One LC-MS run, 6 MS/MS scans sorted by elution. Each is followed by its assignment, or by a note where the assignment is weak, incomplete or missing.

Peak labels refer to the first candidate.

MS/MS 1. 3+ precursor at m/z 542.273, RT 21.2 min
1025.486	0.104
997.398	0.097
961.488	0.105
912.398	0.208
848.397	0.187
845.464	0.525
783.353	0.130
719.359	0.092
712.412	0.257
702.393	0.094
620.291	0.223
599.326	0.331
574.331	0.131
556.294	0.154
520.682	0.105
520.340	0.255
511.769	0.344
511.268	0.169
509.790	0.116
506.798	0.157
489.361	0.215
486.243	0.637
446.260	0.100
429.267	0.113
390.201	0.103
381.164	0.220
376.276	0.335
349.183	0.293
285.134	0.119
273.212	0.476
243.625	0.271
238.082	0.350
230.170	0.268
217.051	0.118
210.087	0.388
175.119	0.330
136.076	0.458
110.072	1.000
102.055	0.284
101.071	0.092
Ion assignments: 175.119 (y1 +R) | 349.183 (y3 +SS) | 486.243 (y4 +H) | 243.625 (y4++) | 599.326 (y5 +I) | 712.412 (y6 +L) | 620.291 (b3 +(tmt)-M(ox)EN) | 783.353 (b4 +Y) | 912.398 (b5 +E) | 1025.486 (b6 +L) | 556.294 (b3-CH4SO) | 719.359 (b4-CH4SO) | 848.397 (b5-CH4SO) | 961.488 (b6-CH4SO) | 102.055 (immonium E) | 110.072 (immonium H) | 136.076 (immonium Y) | 230.170 (whole tag)
Plausible peptides: {"(tmt)-M(ox)ENYELIHSSR picked at isotope +1": "99%"}
Calculated monoisotopic mass: 1622.7925 Da
Explained intensity: 54%
Cleavages seen: 7 of 10
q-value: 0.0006
Measured neutral mass: 1623.797 Da (M+1 peak)

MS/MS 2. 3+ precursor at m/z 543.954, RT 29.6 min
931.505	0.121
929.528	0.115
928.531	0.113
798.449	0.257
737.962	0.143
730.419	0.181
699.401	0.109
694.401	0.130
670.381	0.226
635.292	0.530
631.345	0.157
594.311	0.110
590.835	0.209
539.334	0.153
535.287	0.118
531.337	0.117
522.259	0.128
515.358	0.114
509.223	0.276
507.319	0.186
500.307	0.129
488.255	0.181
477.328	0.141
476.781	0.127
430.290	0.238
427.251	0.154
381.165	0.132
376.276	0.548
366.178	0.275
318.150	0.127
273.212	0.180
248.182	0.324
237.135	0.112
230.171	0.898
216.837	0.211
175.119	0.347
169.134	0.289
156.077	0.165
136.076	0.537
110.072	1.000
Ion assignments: 376.276 (y1 +K(tmt)) | 507.319 (y2 +M) | 670.381 (y3 +Y) | 798.449 (y4 +Q) | 488.255 (b2 +(tmt)-EE) | 635.292 (b3 +M(ox)) | 136.076 (immonium Y) | 230.171 (whole tag)
Plausible peptides: {"(tmt)-EEM(ox)PVQYMK(tmt) picked at isotope +1": "99%"}
Calculated monoisotopic mass: 1627.8355 Da
Explained intensity: 35%
Cleavages seen: 6 of 8
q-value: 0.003
Measured neutral mass: 1628.840 Da (M+1 peak)

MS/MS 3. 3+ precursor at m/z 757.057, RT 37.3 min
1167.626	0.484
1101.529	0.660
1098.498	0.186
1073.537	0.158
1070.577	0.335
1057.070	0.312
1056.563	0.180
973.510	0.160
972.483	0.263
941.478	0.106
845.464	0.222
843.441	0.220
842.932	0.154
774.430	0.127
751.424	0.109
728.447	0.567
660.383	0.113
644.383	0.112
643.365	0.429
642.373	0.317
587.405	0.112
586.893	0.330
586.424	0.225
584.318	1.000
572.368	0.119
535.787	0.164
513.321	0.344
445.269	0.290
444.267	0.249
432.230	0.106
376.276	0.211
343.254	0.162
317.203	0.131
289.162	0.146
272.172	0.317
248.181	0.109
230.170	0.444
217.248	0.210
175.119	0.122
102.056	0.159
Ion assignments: 175.119 (y1 +R) | 272.172 (y2 +P) | 660.383 (y6) | 774.430 (y7 +N) | 845.464 (y8 +A) | 1070.577 (y10 +PQ) | 535.787 (y10++) | 1167.626 (y11 +P) | 584.318 (y11++) | 317.203 (b1 +(tmt)-S) | 513.321 (b3 +PV) | 642.373 (b4 +E) | 843.441 (b6 +NS) | 972.483 (b7 +E) | 1101.529 (b8 +E) | 1073.537 (a8) | 102.056 (immonium E) | 230.170 (whole tag)
Plausible peptides: {"(tmt)-SPVENSEEPPQANFGAIPR picked at isotope +1": "99%"}
Calculated monoisotopic mass: 2267.1385 Da
Explained intensity: 55%
Cleavages seen: 12 of 18
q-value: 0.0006
Measured neutral mass: 2268.149 Da (M+1 peak)

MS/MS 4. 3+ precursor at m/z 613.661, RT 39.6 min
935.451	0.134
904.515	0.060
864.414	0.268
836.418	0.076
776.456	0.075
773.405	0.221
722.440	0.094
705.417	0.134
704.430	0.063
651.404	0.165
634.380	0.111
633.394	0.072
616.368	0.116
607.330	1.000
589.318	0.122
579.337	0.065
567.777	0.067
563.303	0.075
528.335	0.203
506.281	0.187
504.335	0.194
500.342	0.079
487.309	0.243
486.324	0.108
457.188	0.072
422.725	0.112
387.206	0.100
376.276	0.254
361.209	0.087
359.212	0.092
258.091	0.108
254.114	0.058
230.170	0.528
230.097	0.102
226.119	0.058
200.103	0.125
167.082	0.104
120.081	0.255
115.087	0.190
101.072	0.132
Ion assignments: nothing assigned
Plausible peptides: not identified
Measured neutral mass: 1837.961 Da

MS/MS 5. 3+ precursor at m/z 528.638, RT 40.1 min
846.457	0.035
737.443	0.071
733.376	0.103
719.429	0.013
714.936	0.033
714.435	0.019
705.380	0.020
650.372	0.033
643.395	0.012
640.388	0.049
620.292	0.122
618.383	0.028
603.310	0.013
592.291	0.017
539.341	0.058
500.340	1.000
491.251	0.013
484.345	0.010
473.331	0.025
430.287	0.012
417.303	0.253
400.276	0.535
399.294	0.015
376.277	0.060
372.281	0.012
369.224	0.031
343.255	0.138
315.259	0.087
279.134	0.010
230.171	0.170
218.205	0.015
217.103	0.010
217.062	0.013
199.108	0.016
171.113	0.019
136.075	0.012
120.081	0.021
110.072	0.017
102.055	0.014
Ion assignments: 376.277 (y1 +K(tmt)) | 539.341 (y2 +Y) | 640.388 (y3 +T) | 737.443 (y4 +P) | 369.224 (y4++) | 491.251 (b2 +(tmt)-TC(cam)) | 620.292 (b3 +E) | 733.376 (b4 +L) | 846.457 (b5 +L) | 719.429 (y4-H2O) | 705.380 (a4) | 102.055 (immonium E) | 136.075 (immonium Y) | 230.171 (whole tag)
Plausible peptides: {"(tmt)-TC(cam)ELLPTYK(tmt) picked at isotope +1": "99%"}
Calculated monoisotopic mass: 1581.8842 Da
Explained intensity: 25%
Cleavages seen: 7 of 8
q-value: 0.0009
Measured neutral mass: 1582.892 Da (M+1 peak)

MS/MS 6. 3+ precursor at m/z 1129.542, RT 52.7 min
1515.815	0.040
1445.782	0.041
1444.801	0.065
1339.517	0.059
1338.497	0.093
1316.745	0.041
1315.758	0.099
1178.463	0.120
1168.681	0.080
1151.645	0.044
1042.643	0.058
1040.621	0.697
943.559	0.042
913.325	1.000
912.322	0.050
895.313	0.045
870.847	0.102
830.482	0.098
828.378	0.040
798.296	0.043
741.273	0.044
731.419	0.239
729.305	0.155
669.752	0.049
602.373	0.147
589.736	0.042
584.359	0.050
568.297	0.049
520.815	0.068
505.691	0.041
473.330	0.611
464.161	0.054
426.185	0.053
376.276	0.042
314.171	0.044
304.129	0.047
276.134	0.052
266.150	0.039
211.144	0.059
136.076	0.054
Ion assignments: 376.276 (y1 +K(tmt)) | 473.330 (y2 +P) | 602.373 (y3 +E) | 731.419 (y4 +E) | 830.482 (y5 +V) | 943.559 (y6 +L) | 1040.621 (y7 +P) | 520.815 (y7++) | 1168.681 (y8 +Q) | 1315.758 (y9 +F) | 1444.801 (y10 +E) | 1515.815 (y11 +A) | 741.273 (b4) | 798.296 (b5 +G) | 913.325 (b6 +D) | 1178.463 (b9 +PPA) | 1338.497 (b10 +C(cam)) | 584.359 (y3-H2O) | 1151.645 (y8-NH3) | 895.313 (b6-H2O) | 211.144 (internal PL) | 266.150 (internal PPA) | 276.134 (internal FQ) | 314.171 (internal LAE) | 568.297 (internal PLVEE) | 136.076 (immonium Y)
Plausible peptides: {"(tmt)-C(triox)C(cam)AEGDPPAC(cam)YGTVLAEFQPLVEEPK(tmt)": "85%"}
Calculated monoisotopic mass: 3385.5922 Da
Explained intensity: 83%
Cleavages seen: 16 of 25
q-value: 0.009
Measured neutral mass: 3385.604 Da

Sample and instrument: The origin of the sample is Rattus norvegicus. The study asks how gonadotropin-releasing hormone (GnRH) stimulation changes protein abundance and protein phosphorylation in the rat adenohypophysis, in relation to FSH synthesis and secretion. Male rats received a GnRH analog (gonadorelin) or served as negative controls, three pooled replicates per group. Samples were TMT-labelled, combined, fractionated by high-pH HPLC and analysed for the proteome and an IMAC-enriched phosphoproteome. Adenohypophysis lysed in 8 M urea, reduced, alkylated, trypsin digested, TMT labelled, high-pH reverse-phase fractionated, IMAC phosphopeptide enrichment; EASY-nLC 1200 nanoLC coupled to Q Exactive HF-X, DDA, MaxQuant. Conditions of this sample: material: adenohypophysis; multiplexed conditions: negative control and GnRH (gonadorelin) treated. Protein digestion was performed with trypsin. Fragmentation by HCD.